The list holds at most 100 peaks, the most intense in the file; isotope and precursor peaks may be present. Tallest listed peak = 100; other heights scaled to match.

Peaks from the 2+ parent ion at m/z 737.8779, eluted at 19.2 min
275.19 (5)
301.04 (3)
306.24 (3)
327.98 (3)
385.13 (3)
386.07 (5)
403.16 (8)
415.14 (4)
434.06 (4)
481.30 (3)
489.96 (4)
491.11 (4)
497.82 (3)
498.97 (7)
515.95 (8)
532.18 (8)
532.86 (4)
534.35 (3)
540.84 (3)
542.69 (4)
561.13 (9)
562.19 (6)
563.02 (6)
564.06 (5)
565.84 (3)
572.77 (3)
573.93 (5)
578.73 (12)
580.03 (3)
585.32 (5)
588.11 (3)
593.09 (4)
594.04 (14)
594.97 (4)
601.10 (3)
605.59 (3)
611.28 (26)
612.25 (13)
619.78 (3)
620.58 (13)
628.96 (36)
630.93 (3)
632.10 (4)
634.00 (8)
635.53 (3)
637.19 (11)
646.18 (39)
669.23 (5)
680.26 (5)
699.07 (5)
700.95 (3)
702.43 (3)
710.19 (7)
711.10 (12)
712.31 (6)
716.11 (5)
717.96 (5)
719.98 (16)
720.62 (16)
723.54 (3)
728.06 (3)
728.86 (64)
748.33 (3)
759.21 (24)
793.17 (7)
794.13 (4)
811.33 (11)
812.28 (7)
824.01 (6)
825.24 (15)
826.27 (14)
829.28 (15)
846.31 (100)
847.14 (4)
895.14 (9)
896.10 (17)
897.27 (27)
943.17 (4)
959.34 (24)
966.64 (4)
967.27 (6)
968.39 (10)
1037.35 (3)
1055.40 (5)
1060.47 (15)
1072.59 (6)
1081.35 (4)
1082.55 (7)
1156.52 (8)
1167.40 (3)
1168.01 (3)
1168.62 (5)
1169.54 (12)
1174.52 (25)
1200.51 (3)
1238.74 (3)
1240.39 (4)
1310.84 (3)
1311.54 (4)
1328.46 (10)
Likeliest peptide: SNVNTLSLNEQQK - near certain, 99%
Share of listed intensity explained: 48% | Measured neutral mass: 1473.741 Da | Order taken from the database: S1-N2
Peak assignments: b(3)+ at 301.04, y(3)-H2O+ at 385.13, y(3)-NH3+ at 386.07, y(3)+ at 403.16, b(4)+ at 415.14, y(4)+ at 532.18, y(10)-H2O++ at 578.73, b(6)-H2O+ at 611.28, b(6)-H2O+ 13C at 612.25, y(11)++ at 637.19, y(5)+ at 646.18, parent-H2O++ at 728.86, y(6)+ at 759.21, b(8)-H2O+ at 811.33, b(8)+ at 829.28, y(7)+ at 846.31, y(7)+ 13C at 847.14, y(8)+ at 959.34, b(10)-NH3+ at 1055.40, y(9)+ at 1060.47, y(10)-H2O+ at 1156.52, y(10)+ at 1174.52, b(11)+ at 1200.51, b(12)-NH3+ at 1311.54, b(12)+ at 1328.46

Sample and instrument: Enzyme used for proteolysis: trypsin. Instrument and fragmentation method: Orbitrap Fusion Lumos, CID. Fragment tolerance: 0.5 m/z.